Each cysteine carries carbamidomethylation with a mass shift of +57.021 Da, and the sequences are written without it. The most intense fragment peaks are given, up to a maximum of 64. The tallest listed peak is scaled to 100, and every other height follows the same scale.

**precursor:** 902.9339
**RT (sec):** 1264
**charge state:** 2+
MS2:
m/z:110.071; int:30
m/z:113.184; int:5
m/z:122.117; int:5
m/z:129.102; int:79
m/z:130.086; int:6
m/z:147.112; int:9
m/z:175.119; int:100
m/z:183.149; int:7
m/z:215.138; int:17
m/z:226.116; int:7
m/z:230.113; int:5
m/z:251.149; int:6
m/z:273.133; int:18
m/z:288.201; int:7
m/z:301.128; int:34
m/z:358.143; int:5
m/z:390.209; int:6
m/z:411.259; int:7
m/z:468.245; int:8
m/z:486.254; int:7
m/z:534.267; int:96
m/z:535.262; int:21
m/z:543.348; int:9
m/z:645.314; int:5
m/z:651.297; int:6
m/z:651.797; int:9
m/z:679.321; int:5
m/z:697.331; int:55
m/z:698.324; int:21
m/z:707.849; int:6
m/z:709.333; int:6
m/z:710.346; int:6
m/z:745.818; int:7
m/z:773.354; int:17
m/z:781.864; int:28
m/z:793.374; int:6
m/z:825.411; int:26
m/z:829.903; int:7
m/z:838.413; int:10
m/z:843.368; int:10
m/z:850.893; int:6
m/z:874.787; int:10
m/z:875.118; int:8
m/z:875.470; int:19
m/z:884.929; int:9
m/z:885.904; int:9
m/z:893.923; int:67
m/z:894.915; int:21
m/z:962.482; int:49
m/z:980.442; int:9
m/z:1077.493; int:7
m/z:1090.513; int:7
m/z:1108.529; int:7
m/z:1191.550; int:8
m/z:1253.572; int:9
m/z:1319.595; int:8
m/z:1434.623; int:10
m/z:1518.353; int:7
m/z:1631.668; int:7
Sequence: EIKDQNDHKYPFDR
Assignment confidence: very high, 99%
Next best: nothing close
Chemical formula: C79H117N23O26
Theoretical neutral mass: 1803.8540 Da
Mass error: -0.4 ppm
Matched intensity: 62%
From protein: WASH complex subunit 4 (WASHC4, Q2M389)
Position in protein: 875-888
Protein's organism: Homo sapiens
Order not shown by the fragments: P11-D13
Peak labels: y1 at 175.12, y4 at 534.27, p-H2O 2+ at 893.92, y5 at 697.33, y7 at 962.48, H immonium at 110.07, y12 2+ at 781.86, y6 at 825.41, a2 at 215.14, y12-NH3 2+ at 773.35, y11 at 1434.62, b7 at 843.37, y13 2+ at 838.41, y10-NH3 2+ at 651.80, b8 at 980.44, b10-H2O at 1253.57, b4-H2O at 468.25, y9 at 1191.55, y10 at 1319.60, b4 at 486.25, b9 at 1108.53, y8 at 1077.49, y13-NH3 2+ at 829.90, b9-H2O at 1090.51, b6-H2O at 710.35, y10-H2O 2+ at 651.30, y5-H2O at 679.32

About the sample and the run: The material is from Homo sapiens. Sample details: run type: fraction series; strain: MHCC97H; material: cells; health: hepatocellular carcinoma; method: Q Exactive, data-dependent LC-MS/MS. The fragments were produced by HCD.